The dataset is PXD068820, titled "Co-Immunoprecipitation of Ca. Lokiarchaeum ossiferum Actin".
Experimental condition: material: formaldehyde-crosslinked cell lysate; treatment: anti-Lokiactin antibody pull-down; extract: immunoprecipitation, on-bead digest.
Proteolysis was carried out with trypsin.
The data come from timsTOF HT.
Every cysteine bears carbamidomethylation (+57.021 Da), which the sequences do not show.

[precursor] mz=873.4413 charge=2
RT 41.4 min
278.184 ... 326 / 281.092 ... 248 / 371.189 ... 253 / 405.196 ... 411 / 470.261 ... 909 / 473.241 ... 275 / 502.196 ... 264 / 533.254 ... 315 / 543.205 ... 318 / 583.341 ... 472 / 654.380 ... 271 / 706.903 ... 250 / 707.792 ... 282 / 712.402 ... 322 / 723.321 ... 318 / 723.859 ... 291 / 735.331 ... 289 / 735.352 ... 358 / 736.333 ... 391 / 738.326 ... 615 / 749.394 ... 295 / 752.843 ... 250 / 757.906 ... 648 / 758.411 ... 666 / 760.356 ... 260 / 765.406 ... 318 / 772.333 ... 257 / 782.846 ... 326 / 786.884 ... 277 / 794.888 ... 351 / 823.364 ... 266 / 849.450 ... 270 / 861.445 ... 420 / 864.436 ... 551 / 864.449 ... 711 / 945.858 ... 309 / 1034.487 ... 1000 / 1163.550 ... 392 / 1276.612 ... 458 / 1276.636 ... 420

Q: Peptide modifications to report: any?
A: None.

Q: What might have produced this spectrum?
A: QIEVLEGEITTQEEK
P(correct): 99%
Could also be: none found

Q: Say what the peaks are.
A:
mz,ion
405.196,y3
533.254,y4
735.352,y6
1034.487,y9
1163.550,y10
1276.636,y11
371.189,b3
470.261,b4
583.341,b5
864.436,precursor-H2O++